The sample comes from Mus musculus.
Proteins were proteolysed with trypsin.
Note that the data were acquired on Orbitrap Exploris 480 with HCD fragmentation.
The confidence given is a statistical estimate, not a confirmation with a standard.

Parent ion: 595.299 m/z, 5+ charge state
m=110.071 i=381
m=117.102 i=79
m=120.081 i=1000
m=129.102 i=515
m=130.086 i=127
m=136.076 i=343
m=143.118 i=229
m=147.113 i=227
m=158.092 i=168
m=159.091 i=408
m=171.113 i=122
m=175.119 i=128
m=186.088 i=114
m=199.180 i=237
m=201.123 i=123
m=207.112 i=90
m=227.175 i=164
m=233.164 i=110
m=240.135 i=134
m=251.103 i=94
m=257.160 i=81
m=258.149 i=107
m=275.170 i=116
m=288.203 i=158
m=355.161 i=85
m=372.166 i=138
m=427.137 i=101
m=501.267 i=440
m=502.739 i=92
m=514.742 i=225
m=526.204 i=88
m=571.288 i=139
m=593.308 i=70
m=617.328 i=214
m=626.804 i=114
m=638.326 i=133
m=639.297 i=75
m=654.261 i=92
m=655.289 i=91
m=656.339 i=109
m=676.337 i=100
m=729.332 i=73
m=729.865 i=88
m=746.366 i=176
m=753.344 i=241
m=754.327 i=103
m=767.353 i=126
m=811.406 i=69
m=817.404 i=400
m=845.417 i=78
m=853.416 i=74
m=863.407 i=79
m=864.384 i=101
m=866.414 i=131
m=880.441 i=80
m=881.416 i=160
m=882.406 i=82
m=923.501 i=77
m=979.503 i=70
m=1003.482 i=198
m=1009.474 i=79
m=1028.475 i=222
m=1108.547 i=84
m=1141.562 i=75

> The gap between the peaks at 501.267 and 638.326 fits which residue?
Measured gap 137.059 versus residue mass 137.059: a match to histidine (H).

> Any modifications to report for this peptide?
Yes - carbamidomethylation on C2.

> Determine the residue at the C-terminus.
Lysine, i.e. K.

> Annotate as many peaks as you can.
m/z 120.081: Imm-F
m/z 129.102: y1-H2O
m/z 501.267: y4
m/z 110.071: Imm-H
m/z 136.076: Imm-Y
m/z 753.344: b6
m/z 199.180: LL-CO internal
m/z 143.118: GL-CO internal
m/z 147.113: y1
m/z 514.742: y8++
m/z 1028.475: y8
m/z 227.175: LL internal
m/z 881.416: y7
m/z 571.288: y9++
m/z 638.326: y5
m/z 866.414: b7
m/z 130.086: y1-NH3
m/z 171.113: GL internal
m/z 275.170: y2
m/z 656.339: y11++
m/z 258.149: y2-NH3
m/z 427.137: C[Carbamidomethyl]EH internal
m/z 864.384: y7-NH3
m/z 676.337: b11++
m/z 526.204: b4
m/z 729.865: y12++
m/z 355.161: PEQ internal
m/z 1108.547: b9
m/z 257.160: y2-H2O
m/z 863.407: y7-H2O
m/z 639.297: b5
m/z 1141.562: y9
m/z 979.503: b8
m/z 811.406: y13++

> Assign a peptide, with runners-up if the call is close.
VC[Carbamidomethyl]EHLNLLEKDYFGLLFQDHPEQK - near certain

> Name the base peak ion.
m/z 120.081: Imm-F, the immonium ion of phenylalanine.